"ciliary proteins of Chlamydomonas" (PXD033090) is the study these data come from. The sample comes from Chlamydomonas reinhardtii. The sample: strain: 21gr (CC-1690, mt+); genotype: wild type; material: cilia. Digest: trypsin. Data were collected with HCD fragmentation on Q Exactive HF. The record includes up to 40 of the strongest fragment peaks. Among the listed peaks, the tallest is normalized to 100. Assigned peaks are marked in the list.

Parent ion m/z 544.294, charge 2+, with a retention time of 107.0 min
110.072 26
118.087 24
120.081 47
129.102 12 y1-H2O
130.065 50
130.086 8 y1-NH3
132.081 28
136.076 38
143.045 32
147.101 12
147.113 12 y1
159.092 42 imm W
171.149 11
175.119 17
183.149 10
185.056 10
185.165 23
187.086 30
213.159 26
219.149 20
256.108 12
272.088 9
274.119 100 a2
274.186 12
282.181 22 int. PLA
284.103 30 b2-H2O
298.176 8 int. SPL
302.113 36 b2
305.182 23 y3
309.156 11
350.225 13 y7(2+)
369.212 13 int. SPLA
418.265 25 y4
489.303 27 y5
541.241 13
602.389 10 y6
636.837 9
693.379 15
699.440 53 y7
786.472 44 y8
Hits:
- DWSPLALGTK, 99%
Intensity explained: 50%
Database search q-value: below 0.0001
Observed mass: 1086.573 Da
Residues the ladder does not order: D1-W2, G8-T9